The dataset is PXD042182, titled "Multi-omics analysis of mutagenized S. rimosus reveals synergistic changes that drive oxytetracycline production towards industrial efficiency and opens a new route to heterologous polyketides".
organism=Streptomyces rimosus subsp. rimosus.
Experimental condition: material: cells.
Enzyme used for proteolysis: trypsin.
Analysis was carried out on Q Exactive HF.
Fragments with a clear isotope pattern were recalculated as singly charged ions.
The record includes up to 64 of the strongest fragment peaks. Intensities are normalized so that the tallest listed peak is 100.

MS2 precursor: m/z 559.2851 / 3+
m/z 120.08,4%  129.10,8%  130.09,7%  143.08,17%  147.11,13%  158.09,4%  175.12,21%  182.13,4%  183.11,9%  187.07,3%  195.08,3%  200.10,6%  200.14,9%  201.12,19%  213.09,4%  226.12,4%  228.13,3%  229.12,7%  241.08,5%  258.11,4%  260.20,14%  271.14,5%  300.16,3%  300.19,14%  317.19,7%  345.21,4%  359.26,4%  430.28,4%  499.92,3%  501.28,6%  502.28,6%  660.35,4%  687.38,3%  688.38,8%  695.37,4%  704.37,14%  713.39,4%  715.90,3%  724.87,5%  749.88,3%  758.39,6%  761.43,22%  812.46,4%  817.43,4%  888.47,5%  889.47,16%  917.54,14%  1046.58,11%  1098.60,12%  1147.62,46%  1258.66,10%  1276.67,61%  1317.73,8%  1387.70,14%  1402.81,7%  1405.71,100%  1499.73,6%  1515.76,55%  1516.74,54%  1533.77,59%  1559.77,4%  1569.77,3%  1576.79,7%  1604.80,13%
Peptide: AAQEETERPSFIAAR
Assignment confidence: firm, 99%
Modified residues: none; Chemical formula: C71H114N22O25; Matched intensity: 66%; Bonds covered: 11 of 14; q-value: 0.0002; Order not fixed by the main ion series: P9-F11
Annotated peaks:
* 175.12 = y1
* 317.19 = y3
* 430.28 = y4
* 761.43 = y7
* 917.54 = y8
* 1046.58 = y9
* 1147.62 = y10
* 1276.67 = y11
* 1405.71 = y12
* 1533.77 = y13
* 1604.80 = y14
* 143.08 = b2
* 271.14 = b3
* 158.09 = y1-NH3
* 1258.66 = y11-H2O
* 1387.70 = y12-H2O
* 1515.76 = y13-H2O
* 1516.74 = y13-NH3
* 758.39 = y13-H2O 2+
* 200.10 = int(AQ)
* 258.11 = int(QE)
* 120.08 = immonium F